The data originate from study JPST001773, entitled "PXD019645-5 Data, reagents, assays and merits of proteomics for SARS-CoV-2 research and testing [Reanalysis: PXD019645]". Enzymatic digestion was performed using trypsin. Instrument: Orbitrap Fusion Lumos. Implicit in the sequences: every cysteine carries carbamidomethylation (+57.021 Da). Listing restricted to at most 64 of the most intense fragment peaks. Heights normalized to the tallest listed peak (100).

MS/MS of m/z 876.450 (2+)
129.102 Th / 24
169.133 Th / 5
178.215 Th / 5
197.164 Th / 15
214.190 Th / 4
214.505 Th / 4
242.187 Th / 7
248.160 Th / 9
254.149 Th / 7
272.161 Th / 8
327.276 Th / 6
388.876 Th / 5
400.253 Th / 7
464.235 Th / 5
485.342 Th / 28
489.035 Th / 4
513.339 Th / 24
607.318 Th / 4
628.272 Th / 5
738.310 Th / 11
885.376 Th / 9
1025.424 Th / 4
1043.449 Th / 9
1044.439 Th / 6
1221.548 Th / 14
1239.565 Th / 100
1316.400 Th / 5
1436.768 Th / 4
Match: KLSAIPVSAFCNSETK
Estimated confidence: 99%
Next best: nothing close
Mods: only the fixed ones
Elemental formula: C76H126N20O25S
Intensity explained: 80%
Bond coverage: 8 of 15
Measured neutral mass: 1750.885 Da
Explained peaks:
| m/z | ion |
|---|---|
| 248.160 | y(2) |
| 464.235 | y(4) |
| 738.310 | y(6) |
| 885.376 | y(7) |
| 1043.449 | y(9) |
| 1239.565 | y(11) |
| 242.187 | b(2) |
| 400.253 | b(4) |
| 513.339 | b(5) |
| 129.102 | y(1)-H2O |
| 1025.424 | y(9)-H2O |
| 1221.548 | y(11)-H2O |
| 214.190 | a(2) |
| 485.342 | a(5) |
| 254.149 | int LSA-H2O |
| 272.161 | int LSA |